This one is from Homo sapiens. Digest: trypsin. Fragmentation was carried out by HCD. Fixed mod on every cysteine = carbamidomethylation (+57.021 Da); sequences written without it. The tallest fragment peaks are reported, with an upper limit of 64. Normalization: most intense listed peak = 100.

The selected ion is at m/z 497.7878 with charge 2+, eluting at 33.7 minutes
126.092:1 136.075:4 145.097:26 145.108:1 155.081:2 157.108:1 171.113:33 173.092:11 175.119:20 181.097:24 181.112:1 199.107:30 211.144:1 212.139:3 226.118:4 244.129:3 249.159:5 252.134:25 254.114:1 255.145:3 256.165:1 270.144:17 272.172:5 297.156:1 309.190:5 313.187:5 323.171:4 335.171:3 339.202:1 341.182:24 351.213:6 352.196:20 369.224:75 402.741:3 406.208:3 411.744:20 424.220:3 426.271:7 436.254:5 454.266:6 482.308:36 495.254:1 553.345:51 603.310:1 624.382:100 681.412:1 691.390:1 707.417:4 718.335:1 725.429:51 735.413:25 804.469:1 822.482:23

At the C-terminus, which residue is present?
Arginine [R].

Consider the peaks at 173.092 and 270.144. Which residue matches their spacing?
Here the gap is 97.052, a match for proline (P) with its residue mass of 97.053.

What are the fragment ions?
{"a2": 145.10, "b2-H2O": 155.08, "y1-H2O": 157.11, "internal-PT-CO": 171.11, "b2": 173.09, "y1": 175.12, "internal-PT-H2O": 181.10, "internal-PT": 199.11, "internal-LP": 211.14, "internal-TAA-H2O": 226.12, "internal-TAA": 244.13, "b3-H2O": 252.13, "y2-NH3": 255.15, "internal-AAL": 256.17, "b3": 270.14, "y2": 272.17, "internal-APTA": 341.18, "y3-H2O": 351.21, "y3-NH3": 352.20, "y3": 369.22, "y8-H2O++": 402.74, "y8++": 411.74, "b5-H2O": 424.22, "internal-PTAAL": 454.27, "y4": 482.31, "b6-H2O": 495.25, "y5": 553.35, "y6": 624.38, "y7-H2O": 707.42, "y7": 725.43, "y8-H2O": 804.47, "y8": 822.48}

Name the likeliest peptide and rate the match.
TAPTAALPPR
Confidence: confident

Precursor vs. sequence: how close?
The error is +0.3 ppm relative to the theoretical m/z of 497.7876.

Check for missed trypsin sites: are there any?
None.